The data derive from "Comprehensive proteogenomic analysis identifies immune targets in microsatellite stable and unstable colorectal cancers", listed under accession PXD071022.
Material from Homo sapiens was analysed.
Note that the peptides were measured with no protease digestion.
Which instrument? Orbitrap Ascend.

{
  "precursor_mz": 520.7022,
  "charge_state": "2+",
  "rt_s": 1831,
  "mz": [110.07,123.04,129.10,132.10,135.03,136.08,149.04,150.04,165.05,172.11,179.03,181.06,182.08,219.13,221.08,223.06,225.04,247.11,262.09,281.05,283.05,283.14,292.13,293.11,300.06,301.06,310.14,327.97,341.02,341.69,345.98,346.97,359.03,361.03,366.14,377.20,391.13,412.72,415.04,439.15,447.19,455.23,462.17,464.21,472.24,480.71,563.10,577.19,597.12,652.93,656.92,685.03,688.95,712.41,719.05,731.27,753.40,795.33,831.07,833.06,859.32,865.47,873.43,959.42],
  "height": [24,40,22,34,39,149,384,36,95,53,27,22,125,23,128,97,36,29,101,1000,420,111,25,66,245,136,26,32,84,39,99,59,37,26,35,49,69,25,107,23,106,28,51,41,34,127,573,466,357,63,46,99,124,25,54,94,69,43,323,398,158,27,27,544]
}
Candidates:
1. NM[+15.9949]EADPGQY 99%
Modifications: oxidation on M2
Formula: C42H61N11O18S
Precursor mass error: -1.8 ppm
Backbone bonds with an ion: 6 of 8
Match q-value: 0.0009
Order not fixed by the main ion series: N1-M2, P6-G7
Peak labels:
136.08: Y immonium
182.08: y1
262.09: b2
292.13: y2-H2O
293.11: y2-NH3
310.14: y2
391.13: b3
447.19: y4-NH3
462.17: b4
464.21: y4
577.19: b5
731.27: b7
859.32: b8